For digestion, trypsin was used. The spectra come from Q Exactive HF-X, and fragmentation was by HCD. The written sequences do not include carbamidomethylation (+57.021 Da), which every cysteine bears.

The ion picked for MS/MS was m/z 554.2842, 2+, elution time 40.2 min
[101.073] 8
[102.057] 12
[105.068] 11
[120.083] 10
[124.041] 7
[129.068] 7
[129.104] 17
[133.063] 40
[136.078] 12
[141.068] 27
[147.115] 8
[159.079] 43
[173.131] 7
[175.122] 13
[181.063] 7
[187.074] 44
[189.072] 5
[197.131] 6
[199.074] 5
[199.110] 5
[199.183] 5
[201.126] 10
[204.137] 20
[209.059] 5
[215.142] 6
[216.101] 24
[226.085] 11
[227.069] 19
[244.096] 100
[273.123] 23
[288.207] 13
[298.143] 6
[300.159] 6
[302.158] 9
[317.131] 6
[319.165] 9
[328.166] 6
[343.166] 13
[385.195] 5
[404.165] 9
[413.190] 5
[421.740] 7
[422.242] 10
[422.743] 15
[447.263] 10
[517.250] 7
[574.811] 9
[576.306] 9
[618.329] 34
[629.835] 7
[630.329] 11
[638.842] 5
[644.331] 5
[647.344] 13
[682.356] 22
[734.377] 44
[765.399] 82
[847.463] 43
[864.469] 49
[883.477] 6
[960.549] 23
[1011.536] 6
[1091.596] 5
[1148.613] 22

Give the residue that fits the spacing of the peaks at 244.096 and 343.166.
The residue matching the gap of 99.070 is valine (V), residue mass 99.068.

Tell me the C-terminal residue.
That is arginine (R).

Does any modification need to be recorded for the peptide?
Modifications to report: none.

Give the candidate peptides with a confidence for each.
{"DQVFSNELR": "secure"}

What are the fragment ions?
175.122 y1+
288.207 y2+
618.329 y5+
765.399 y6+
864.469 y7+
244.096 b2+
343.166 b3+
226.085 b2-H2O+
227.069 b2-NH3+
216.101 a2+
101.073 immonium Q
102.057 immonium E
120.083 immonium F
Probable co-eluting peptide: GEISQGMILSAEKDGK [z=3] - y1+ 147.115, b2+ 187.074, y2+ 204.137, b3+ 300.159, y3+ 319.165, y4+ 447.263, y5+ 576.306, y6+ 647.344, y7+ 734.377, y8+ 847.463, y9+ 960.549, y10+ 1091.596, y11+ 1148.613